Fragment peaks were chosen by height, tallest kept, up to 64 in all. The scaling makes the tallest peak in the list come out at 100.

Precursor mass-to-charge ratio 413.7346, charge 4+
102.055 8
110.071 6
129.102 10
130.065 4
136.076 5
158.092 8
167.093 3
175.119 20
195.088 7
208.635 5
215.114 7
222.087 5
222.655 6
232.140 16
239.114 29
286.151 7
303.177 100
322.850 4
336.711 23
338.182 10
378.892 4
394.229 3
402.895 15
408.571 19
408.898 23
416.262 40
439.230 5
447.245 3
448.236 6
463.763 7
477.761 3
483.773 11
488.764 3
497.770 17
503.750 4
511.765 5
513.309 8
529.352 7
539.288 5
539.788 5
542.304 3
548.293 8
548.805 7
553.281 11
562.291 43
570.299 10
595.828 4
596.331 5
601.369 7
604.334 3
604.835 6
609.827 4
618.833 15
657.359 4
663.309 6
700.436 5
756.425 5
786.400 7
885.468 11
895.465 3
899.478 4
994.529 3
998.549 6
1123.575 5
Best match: THVKKGDEVEIIAGR (confidence 99%)
PTMs: none | Elemental formula: C71H122N22O23 | Matched intensity: 56% | Bond coverage: 9 of 14 | Protein: Large ribosomal subunit protein uL24 (rplX, B2UQM2) | Protein positions: 3-17 | Organism: Akkermansia muciniphila | Measured neutral mass: 1650.909 Da | Residues whose order the peaks leave open: T1-H2, K4-E8
Peak annotations: 175.12 (y1), 232.14 (y2), 303.18 (y3), 416.26 (y4), 208.64 (y4^2), 239.11 (b2), 338.18 (b3), 895.47 (b8), 448.24 (b8^2), 994.53 (b9), 497.77 (b9^2), 1123.58 (b10), 562.29 (b10^2), 618.83 (b11^2), 158.09 (y1-17), 215.11 (y2-17), 286.15 (y3-17), 439.23 (b8-18^2), 488.76 (b9-18^2), 553.28 (b10-18^2), 609.83 (b11-18^2), 102.06 (imm(E)), 110.07 (imm(H))

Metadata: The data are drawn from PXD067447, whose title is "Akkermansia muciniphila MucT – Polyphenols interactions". The biological source of the sample is Akkermansia muciniphila ATCC BAA-835. Sample conditions: strain: MucT (ATCC BAA-835); material: cells; medium: basal medium; treatment: vehicle control; time: 21 h. Proteolysis was carried out with trypsin. Spectra were recorded on Orbitrap Exploris 480 using HCD fragmentation.